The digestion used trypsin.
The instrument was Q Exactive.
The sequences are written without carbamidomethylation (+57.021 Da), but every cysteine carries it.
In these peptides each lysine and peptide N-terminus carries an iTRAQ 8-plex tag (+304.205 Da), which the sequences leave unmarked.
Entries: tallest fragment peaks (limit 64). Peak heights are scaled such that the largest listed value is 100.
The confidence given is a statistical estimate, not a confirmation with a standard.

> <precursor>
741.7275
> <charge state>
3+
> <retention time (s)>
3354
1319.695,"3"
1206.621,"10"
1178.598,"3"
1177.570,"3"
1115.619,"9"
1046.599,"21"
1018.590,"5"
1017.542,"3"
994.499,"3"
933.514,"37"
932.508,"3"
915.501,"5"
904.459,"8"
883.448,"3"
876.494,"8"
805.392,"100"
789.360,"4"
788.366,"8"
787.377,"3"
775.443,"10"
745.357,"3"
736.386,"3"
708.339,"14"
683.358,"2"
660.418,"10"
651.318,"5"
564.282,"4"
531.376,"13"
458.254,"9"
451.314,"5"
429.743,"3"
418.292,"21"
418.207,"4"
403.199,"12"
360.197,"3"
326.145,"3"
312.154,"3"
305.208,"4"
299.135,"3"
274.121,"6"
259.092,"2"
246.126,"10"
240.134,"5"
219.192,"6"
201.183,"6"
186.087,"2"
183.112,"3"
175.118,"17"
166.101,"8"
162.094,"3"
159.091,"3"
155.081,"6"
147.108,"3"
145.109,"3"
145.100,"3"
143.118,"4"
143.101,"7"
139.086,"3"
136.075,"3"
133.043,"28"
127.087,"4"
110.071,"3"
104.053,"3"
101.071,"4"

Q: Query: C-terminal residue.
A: R = arginine.

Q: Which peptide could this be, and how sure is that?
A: LLEETGICVVPGSGFGQR (0.99)

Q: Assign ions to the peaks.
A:
175.12: y1
360.20: y3
564.28: y5
651.32: y6
708.34: y7
805.39: y8
403.20: y8^2+
904.46: y9
418.29: b1
531.38: b2
660.42: b3
1319.70: b9
787.38: y8-H2O
788.37: y8-NH3
127.09: PG-CO internal
155.08: PG internal
186.09: GQ internal
246.13: IC-CO internal
259.09: EE internal
274.12: IC internal
299.14: PGSG internal
101.07: immonium Q
133.04: immonium C(cam)

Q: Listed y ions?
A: y1, y3, y5, y6, y7, y8 and y9.